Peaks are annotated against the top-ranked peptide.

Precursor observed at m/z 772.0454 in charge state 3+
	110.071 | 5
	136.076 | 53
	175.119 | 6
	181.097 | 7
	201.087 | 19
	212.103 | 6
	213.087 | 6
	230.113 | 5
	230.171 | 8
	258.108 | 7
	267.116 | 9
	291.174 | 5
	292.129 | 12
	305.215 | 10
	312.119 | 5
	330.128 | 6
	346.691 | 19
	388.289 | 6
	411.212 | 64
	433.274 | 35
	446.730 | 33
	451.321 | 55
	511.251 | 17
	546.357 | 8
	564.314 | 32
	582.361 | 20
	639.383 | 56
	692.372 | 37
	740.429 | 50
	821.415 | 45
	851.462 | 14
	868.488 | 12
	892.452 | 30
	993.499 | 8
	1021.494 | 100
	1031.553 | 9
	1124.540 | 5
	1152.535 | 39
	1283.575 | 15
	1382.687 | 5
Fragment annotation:
y1 +K(tmtpro)	451.321
y2 +M	582.361
y3 +G	639.383
y4 +T	740.429
y5 +Q	868.488
y6 +Y	1031.553
b1 +(tmtpro)-Q	433.274
b2 +M	564.314
b3 +Q	692.372
b4 +E	821.415
b5 +A	892.452
b6 +E	1021.494
b7 +M	1152.535
b8 +M	1283.575
y5-NH3	851.462
a6	993.499
a7	1124.540
int(EA)	201.087
int(QT-H2O)	212.103
int(QT)	230.113
int(QE)	258.108
int(YQ)	292.129
int(EAE-H2O)	312.119
int(EAE)	330.128
imm. Y	136.076
tag ion	305.215
Peptide: (tmtpro)-QMQEAEMMYQTGMK(tmtpro) - secure
Intensity explained: 78% | Protein match: Protein sel-1 homolog 1 (SEL1L, Q9UBV2) | Species: Homo sapiens | Order not shown by the fragments: none

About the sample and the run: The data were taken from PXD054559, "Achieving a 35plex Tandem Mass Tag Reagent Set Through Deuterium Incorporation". In terms of species, the sample is from Homo sapiens. Sample conditions: material: cells. The protease here was trypsin. Fragmentation = HCD.